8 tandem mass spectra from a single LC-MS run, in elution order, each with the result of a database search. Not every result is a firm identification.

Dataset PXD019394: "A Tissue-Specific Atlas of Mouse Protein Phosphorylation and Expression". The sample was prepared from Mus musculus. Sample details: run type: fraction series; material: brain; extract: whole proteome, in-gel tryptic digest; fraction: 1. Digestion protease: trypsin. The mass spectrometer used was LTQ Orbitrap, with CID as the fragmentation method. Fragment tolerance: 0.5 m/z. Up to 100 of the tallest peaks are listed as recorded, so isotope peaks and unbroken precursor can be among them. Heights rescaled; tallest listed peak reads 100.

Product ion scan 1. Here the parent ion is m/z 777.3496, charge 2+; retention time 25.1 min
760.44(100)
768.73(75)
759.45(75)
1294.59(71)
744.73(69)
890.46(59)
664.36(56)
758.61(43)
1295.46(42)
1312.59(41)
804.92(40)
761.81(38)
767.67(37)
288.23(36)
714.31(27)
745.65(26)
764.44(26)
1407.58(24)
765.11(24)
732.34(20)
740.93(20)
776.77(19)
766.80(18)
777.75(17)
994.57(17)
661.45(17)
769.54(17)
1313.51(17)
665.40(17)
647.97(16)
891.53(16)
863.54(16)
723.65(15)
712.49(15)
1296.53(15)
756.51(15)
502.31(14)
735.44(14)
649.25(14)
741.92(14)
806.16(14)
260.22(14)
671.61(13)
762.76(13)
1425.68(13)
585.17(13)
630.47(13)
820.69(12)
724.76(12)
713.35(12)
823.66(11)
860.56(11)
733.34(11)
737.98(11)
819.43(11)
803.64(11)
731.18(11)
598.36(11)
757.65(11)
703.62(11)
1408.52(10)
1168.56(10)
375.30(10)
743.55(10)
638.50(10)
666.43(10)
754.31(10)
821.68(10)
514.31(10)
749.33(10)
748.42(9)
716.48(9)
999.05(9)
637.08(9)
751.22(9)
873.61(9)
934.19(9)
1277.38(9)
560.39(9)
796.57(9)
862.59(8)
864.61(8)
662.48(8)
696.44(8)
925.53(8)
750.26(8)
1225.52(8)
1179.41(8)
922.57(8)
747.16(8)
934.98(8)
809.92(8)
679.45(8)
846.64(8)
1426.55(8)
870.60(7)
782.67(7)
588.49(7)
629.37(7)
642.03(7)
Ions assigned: y(2) (260.22) | y(3) (375.30) | y(5) (664.36) | y(8) (994.57) | y(9) (1168.56) | y(10) (1225.52) | y(11) (1312.59) | y(12) (1425.68) | b(5) (560.39) | b(8) (890.46) | b(11) (1294.59) | b(12) (1407.58) | b(6)-H2O (629.37) | precursor-H2O^2 (768.73) | y(5) M+1 (665.40) | b(8) M+1 (891.53) | b(11) M+1 (1295.46) | y(11) M+1 (1313.51) | b(12) M+1 (1408.52) | y(12) M+1 (1426.55)
Rank 1: KLSGC(pam)SQDC(cam)EDLK
Posterior probability: 90%
Other candidates: none
Intensity explained: 28%
Observed mass: 1552.685 Da

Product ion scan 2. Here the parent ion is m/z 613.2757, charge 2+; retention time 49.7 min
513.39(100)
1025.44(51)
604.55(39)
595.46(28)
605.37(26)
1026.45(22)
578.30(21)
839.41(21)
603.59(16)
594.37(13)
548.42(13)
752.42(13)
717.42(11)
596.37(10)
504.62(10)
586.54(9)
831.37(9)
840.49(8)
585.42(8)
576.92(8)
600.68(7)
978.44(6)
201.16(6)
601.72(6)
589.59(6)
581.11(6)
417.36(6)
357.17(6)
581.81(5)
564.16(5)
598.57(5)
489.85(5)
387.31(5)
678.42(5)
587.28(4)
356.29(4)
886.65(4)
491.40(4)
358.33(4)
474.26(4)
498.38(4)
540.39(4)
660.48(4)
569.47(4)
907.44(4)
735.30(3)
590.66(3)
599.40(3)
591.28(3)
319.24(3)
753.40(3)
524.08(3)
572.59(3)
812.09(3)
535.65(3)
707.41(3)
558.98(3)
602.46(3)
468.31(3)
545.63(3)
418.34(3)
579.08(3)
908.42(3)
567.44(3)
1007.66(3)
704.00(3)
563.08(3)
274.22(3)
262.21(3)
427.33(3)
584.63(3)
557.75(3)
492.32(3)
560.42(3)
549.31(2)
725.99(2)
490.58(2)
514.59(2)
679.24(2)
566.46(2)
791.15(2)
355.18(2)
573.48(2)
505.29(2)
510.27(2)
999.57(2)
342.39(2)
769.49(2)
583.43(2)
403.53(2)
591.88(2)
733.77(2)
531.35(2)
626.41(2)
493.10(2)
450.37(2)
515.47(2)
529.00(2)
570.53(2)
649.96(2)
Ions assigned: y(3) (319.24) | y(6) (548.42) | y(7) (605.37) | y(8) (752.42) | y(9) (839.41) | y(10) (1025.44) | y(10)^2 (513.39) | b(2) (201.16) | b(3) (387.31) | b(6) (678.42) | b(9) (907.44) | y(7)-H2O (587.28) | b(6)-H2O (660.48) | b(7)-H2O (717.42) | precursor-H2O^2 (604.55) | y(6) M+1 (549.31) | b(6) M+1 (679.24) | y(8) M+1 (753.40) | y(9) M+1 (840.49) | y(10) M+1 (1026.45)
Rank 1: TVWSFGGGDN(deam)GK
Posterior probability: 95%
Other candidates: none
Intensity explained: 49%
Observed mass: 1224.537 Da

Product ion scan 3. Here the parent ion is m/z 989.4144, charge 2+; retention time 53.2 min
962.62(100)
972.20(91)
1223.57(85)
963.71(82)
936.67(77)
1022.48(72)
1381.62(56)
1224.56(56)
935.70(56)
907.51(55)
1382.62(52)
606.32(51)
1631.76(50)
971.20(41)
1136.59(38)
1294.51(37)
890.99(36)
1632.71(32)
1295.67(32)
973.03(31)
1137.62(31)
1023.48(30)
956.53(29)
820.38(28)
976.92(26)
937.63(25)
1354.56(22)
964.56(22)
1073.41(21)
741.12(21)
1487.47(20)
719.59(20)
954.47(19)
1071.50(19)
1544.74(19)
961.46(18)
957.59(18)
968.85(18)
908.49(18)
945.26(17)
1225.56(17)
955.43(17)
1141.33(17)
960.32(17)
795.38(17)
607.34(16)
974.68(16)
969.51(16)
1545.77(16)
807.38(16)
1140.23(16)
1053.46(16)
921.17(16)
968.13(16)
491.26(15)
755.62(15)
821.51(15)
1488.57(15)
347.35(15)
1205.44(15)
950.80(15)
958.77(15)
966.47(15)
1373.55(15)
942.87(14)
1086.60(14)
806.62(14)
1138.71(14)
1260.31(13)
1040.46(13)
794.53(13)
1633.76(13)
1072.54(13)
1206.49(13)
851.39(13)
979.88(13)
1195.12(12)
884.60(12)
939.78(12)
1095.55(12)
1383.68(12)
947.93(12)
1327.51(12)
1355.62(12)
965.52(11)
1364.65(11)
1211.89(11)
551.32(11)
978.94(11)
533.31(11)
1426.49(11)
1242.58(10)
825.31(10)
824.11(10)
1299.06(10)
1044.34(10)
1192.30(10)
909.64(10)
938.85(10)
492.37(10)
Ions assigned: y(4) (491.26) | y(5) (606.32) | y(7) (820.38) | y(8) (907.51) | y(9) (1022.48) | y(10) (1136.59) | y(11) (1223.57) | y(12) (1294.51) | y(13) (1381.62) | y(14) (1544.74) | y(15) (1631.76) | b(9) (1071.50) | y(13)-NH3 (1364.65) | b(9)-H2O (1053.46) | b(12)-H2O (1354.56) | y(5) M+1 (607.34) | y(7) M+1 (821.51) | y(8) M+1 (908.49) | y(9) M+1 (1023.48) | b(9) M+1 (1072.54) | y(10) M+1 (1137.62) | y(11) M+1 (1224.56) | y(12) M+1 (1295.67) | b(12)-H2O M+1 (1355.62) | y(13) M+1 (1382.62) | y(14) M+1 (1545.77) | y(15) M+1 (1632.71)
Rank 1: WC(cam)SYSASNN(deam)STIDSAWK
Posterior probability: 95%
Other candidates: none
Intensity explained: 38%
Observed mass: 1976.814 Da

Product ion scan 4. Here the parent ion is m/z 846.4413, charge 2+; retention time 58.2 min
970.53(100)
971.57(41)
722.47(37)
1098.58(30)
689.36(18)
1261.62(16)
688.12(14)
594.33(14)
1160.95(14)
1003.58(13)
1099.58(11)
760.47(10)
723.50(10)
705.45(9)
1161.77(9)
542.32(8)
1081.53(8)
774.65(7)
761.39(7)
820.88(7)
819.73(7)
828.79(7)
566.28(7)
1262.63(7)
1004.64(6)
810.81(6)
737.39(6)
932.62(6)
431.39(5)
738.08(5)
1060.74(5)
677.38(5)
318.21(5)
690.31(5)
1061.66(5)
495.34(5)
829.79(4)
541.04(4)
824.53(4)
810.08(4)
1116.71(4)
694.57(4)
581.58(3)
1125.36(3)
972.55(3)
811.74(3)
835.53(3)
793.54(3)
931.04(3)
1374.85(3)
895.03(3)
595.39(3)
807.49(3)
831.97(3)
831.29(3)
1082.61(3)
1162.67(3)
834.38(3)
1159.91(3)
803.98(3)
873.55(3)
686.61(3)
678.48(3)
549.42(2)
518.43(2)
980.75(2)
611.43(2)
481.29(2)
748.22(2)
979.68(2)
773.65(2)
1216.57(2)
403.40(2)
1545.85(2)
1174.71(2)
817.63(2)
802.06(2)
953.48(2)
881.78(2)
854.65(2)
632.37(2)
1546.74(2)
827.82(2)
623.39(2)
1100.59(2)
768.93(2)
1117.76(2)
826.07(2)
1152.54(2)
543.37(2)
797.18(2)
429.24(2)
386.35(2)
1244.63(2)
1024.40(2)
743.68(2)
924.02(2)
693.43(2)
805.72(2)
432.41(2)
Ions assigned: y(4) (518.43) | y(5) (632.37) | y(6) (689.36) | y(7) (760.47) | y(8) (873.55) | y(9) (970.53) | y(10) (1098.58) | y(11) (1261.62) | y(12) (1374.85) | y(12)^2 (688.12) | y(13)^2 (737.39) | b(3) (318.21) | b(4) (431.39) | b(5) (594.33) | b(6) (722.47) | b(8) (932.62) | b(9) (1003.58) | b(10) (1060.74) | b(11) (1174.71) | b(14) (1545.85) | y(10)-NH3 (1081.53) | b(6)-NH3 (705.45) | a(5) (566.28) | b(4) M+1 (432.41) | b(5) M+1 (595.39) | y(6) M+1 (690.31) | b(6) M+1 (723.50) | y(9) M+1 (971.57) | b(9) M+1 (1004.64) | y(10)-NH3 M+1 (1082.61) | y(10) M+1 (1099.58) | y(11) M+1 (1262.63) | b(14) M+1 (1546.74)
Rank 1: FAVLYQPLAGND(cam)QAK
Posterior probability: 60%
Other candidates: none
Observed mass: 1690.868 Da

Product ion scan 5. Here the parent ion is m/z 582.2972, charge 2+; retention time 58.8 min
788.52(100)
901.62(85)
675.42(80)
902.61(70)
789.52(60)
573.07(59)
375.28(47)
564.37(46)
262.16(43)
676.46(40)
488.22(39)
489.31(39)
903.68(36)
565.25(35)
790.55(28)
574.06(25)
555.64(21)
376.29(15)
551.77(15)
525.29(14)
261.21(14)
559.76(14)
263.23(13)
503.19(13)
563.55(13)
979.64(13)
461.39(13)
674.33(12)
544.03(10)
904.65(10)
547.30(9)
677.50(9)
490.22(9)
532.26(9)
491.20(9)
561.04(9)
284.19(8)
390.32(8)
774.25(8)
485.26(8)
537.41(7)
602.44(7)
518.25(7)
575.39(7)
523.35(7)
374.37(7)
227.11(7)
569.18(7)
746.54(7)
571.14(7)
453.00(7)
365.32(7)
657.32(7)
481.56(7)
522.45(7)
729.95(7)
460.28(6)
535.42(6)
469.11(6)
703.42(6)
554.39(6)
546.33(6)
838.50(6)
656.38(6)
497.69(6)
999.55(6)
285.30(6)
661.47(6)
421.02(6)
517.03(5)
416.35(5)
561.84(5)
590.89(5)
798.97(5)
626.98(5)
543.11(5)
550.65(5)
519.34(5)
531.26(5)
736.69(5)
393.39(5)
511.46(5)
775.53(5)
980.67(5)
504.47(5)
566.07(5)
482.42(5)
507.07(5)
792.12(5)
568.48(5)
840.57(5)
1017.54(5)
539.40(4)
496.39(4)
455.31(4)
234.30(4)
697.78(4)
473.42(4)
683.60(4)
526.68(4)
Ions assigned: y(2) (261.21) | y(3) (374.37) | y(4) (489.31) | y(5) (675.42) | y(6) (788.52) | y(7) (901.62) | b(2) (262.16) | b(3) (375.28) | b(4) (488.22) | b(5) (674.33) | b(5)-H2O (656.38) | b(8)-NH3 (999.55) | precursor-H2O^2 (573.07) | b(3) M+1 (376.29) | y(4) M+1 (490.22) | y(5) M+1 (676.46)
Rank 1: TC(cam)IIWDLNK as its M+1 isotope
Posterior probability: 90%
Other candidates: none
Intensity explained: 42%
Observed mass: 1162.580 Da (M+1 peak)

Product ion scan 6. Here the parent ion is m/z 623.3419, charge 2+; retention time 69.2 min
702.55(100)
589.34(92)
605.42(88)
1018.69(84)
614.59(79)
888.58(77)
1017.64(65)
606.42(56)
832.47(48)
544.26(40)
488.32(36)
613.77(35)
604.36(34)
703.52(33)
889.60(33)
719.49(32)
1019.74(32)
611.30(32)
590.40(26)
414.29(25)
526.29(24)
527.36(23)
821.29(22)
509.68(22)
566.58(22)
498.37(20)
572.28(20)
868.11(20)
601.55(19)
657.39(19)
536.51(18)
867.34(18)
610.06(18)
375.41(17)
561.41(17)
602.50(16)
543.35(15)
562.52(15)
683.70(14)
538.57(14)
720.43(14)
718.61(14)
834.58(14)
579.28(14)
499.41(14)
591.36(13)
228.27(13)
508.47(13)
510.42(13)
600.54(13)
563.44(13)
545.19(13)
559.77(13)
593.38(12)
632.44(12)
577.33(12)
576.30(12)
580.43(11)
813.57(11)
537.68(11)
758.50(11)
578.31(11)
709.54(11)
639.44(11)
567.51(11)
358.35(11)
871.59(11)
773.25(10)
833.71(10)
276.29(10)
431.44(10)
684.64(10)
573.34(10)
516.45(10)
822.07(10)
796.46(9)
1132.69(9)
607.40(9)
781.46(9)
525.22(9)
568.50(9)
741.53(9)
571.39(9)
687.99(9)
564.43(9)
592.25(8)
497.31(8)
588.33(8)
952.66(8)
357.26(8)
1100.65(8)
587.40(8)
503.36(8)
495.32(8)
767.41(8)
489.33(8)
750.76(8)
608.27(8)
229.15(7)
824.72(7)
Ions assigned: y(2) (276.29) | y(4) (488.32) | y(5) (589.34) | y(6) (702.55) | y(7) (888.58) | y(8) (1017.64) | y(9) (1132.69) | b(2) (229.15) | b(4) (544.26) | b(5) (657.39) | b(6) (758.50) | b(7) (871.59) | y(3)-H2O (357.26) | y(5)-H2O (571.39) | b(4)-H2O (526.29) | precursor-H2O^2 (614.59) | y(4) M+1 (489.33) | b(4) M+1 (545.19) | y(5) M+1 (590.40) | y(6) M+1 (703.52) | y(7) M+1 (889.60)
Rank 1: IN(deam)EWLTLVEK
Posterior probability: 95%
Other candidates: none
Intensity explained: 35%
Observed mass: 1244.669 Da

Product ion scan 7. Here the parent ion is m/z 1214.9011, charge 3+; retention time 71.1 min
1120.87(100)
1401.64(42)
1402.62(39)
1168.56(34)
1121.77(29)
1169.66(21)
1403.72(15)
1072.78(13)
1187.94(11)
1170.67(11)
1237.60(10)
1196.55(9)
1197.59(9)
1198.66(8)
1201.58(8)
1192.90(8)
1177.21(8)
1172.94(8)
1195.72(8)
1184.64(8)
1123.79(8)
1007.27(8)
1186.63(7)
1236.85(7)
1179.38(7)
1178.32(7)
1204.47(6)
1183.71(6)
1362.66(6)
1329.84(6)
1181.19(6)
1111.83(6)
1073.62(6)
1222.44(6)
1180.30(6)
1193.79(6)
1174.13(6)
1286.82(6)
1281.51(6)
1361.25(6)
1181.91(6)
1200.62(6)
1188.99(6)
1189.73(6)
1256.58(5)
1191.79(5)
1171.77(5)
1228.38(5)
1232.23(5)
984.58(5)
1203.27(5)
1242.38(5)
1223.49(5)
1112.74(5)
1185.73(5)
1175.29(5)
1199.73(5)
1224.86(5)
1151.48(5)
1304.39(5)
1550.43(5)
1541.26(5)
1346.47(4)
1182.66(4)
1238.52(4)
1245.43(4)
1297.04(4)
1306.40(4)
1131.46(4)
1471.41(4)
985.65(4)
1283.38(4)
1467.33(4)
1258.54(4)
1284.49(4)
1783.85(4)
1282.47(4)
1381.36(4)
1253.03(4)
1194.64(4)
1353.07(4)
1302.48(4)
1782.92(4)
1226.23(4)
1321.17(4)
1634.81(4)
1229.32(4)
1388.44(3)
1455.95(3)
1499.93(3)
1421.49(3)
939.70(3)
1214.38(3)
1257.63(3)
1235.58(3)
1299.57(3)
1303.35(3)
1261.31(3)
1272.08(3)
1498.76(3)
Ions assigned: y(9) (984.58) | y(11) (1168.56) | y(21)^2 (1120.87) | b(23)^2 (1237.60) | y(26)-H2O^2 or y(26)-NH3^2 (1401.64) | y(11) M+1 (1169.66)
Rank 1: VATDSFDSHAEQ(deam)IPPC(cam)LTSESSLPSPWGTPALSR as its M+1 isotope
Posterior probability: 25%
Other candidates: none
Observed mass: 3641.681 Da (M+1 peak)

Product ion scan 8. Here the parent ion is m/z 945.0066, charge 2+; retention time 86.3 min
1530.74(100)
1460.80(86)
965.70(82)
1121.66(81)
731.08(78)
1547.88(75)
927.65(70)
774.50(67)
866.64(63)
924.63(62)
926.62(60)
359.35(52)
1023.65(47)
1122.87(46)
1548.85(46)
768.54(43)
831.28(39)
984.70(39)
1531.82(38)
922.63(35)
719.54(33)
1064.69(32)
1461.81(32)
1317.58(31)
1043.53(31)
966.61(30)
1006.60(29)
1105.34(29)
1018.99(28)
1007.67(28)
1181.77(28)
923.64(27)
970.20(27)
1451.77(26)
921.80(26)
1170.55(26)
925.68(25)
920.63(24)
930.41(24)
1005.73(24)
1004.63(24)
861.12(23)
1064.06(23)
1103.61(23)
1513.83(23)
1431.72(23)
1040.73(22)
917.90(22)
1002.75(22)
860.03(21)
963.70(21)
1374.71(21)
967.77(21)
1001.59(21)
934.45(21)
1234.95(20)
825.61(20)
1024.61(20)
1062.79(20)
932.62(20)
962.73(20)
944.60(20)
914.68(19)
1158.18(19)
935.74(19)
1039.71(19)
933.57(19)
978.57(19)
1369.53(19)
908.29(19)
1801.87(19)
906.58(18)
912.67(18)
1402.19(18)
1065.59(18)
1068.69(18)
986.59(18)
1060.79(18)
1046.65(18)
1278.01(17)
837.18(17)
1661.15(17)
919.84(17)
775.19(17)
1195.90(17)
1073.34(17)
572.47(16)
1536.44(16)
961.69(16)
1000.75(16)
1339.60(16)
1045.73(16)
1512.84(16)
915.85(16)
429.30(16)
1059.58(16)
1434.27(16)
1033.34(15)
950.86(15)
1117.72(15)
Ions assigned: y(3) (359.35) | y(5) (572.47) | y(6) (719.54) | y(7) (866.64) | y(8) (965.70) | y(9) (1064.69) | y(10) (1121.66) | y(11) (1234.95) | y(13) (1460.80) | y(13)^2 (731.08) | y(14) (1547.88) | y(14)^2 (774.50) | y(15) (1661.15) | y(15)^2 (831.28) | b(4) (429.30) | b(7) (768.54) | b(8) (825.61) | b(9) (924.63) | b(10) (1023.65) | b(11) (1170.55) | b(12) (1317.58) | b(13) (1431.72) | b(14) (1530.74) | y(9)-H2O (1046.65) | b(9)-H2O (906.58) | b(10)-H2O (1005.73) | b(10)-NH3 (1006.60) | b(14)-H2O (1512.84) | b(14)-NH3 (1513.83) | b(9) M+1 (925.68) | y(8) M+1 (966.61) | b(10) M+1 (1024.61) | y(9) M+1 (1065.59) | y(13) M+1 (1461.81) | b(14) M+1 (1531.82) | y(14) M+1 (1548.85)
Rank 1: N(deam)LISPELGVVFFNVPDK
Posterior probability: 95%
Other candidates: none
Intensity explained: 50%
Observed mass: 1887.999 Da